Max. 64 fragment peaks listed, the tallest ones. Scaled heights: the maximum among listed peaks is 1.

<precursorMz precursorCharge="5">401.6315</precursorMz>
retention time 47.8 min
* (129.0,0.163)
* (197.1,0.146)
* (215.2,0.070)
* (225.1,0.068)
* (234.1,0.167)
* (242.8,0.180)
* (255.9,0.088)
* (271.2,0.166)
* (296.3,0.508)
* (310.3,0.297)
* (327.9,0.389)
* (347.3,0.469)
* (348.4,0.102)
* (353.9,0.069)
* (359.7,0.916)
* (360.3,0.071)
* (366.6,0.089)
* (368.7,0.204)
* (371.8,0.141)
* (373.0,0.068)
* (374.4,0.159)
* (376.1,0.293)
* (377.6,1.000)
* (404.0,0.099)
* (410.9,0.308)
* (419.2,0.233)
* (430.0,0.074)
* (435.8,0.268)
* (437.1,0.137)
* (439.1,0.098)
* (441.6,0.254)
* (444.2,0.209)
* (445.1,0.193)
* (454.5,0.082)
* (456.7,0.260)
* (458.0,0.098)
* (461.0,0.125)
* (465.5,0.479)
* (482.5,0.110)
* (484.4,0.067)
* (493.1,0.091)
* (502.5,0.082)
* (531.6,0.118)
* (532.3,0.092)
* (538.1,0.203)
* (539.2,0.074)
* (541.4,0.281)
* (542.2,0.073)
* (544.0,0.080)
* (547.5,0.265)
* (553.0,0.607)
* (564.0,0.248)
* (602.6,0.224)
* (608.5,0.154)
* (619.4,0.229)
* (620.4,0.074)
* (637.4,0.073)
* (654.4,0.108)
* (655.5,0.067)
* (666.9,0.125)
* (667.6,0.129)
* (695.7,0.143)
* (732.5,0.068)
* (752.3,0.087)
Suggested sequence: ELKEHLKPFVELGHLSK (0.99)
Modified residues: none | Calculated mass: 2003.1204 Da | Precursor mass error: +0.4 ppm | Matched intensity: 20% | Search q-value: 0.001 | Neutral mass: 2003.121 Da | Residues whose order the peaks leave open: E1-K7, P8-E11, S16-K17
Peak identities:
* (129.0,0.163) none
* (197.1,0.146) none
* (215.2,0.070) a2
* (225.1,0.068) b2-H2O
* (234.1,0.167) y2
* (242.8,0.180) none
* (255.9,0.088) none
* (271.2,0.166) none
* (296.3,0.508) none
* (310.3,0.297) none
* (327.9,0.389) y6++
* (347.3,0.469) y3
* (348.4,0.102) none
* (353.9,0.069) none
* (359.7,0.916) none
* (360.3,0.071) none
* (366.6,0.089) none
* (368.7,0.204) none
* (371.8,0.141) none
* (373.0,0.068) none
* (374.4,0.159) none
* (376.1,0.293) none
* (377.6,1.000) none
* (404.0,0.099) none
* (410.9,0.308) none
* (419.2,0.233) none
* (430.0,0.074) none
* (435.8,0.268) none
* (437.1,0.137) none
* (439.1,0.098) none
* (441.6,0.254) none
* (444.2,0.209) none
* (445.1,0.193) none
* (454.5,0.082) none
* (456.7,0.260) none
* (458.0,0.098) none
* (461.0,0.125) none
* (465.5,0.479) none
* (482.5,0.110) none
* (484.4,0.067) y4
* (493.1,0.091) none
* (502.5,0.082) none
* (531.6,0.118) none
* (532.3,0.092) none
* (538.1,0.203) none
* (539.2,0.074) none
* (541.4,0.281) y5
* (542.2,0.073) y5 M+1
* (544.0,0.080) none
* (547.5,0.265) none
* (553.0,0.607) b9-H2O++
* (564.0,0.248) y10++
* (602.6,0.224) none
* (608.5,0.154) none
* (619.4,0.229) none
* (620.4,0.074) none
* (637.4,0.073) none
* (654.4,0.108) y6
* (655.5,0.067) none
* (666.9,0.125) none
* (667.6,0.129) none
* (695.7,0.143) none
* (732.5,0.068) none
* (752.3,0.087) none

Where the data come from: The protein sample was treated with trypsin for digestion. Fragment masses are of low resolution, good to about 0.5 m/z.